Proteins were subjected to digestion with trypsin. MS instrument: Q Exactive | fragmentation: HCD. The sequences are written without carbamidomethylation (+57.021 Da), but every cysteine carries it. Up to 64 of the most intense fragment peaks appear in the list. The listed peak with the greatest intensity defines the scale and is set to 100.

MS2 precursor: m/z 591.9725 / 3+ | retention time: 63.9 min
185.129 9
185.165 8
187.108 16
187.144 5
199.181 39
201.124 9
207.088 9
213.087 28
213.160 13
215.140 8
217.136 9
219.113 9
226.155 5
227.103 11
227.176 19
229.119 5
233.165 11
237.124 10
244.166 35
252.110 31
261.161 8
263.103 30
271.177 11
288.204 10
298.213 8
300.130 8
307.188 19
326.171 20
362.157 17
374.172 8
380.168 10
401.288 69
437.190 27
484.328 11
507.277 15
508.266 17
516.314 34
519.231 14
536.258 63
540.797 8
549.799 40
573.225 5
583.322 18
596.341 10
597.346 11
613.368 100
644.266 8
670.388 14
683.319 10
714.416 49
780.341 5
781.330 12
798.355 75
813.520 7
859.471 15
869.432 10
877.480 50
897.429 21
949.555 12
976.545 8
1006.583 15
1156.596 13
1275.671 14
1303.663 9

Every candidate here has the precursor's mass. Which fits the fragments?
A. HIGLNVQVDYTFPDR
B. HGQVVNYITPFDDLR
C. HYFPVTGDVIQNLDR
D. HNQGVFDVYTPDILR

HNQGVFDVYTPDILR, option D. Matched b and y ions per candidate: 0 for A, 1 for B, 0 for C and 14 for D.

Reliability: 99%
Peak identities: 199.181 = internal IL-CO | 201.124 = internal DI-CO | 213.087 = internal PD | 227.176 = internal IL | 229.119 = internal DI | 252.110 = b2 | 263.103 = internal FD | 271.177 = y2-NH3 | 288.204 = y2 | 300.130 = internal NQG | 307.188 = y5²⁺ | 326.171 = internal PDI | 362.157 = b3-H2O | 380.168 = b3 | 401.288 = y3 | 437.190 = b4 | 508.266 = a5 | 516.314 = y4 | 519.231 = b5-NH3 | 536.258 = b5 | 596.341 = y5-NH3 | 613.368 = y5 | 714.416 = y6 | 780.341 = b7-H2O | 781.330 = b7-NH3 | 798.355 = b7 | 859.471 = y7-H2O | 869.432 = a8 | 877.480 = y7 | 897.429 = b8 | 976.545 = y8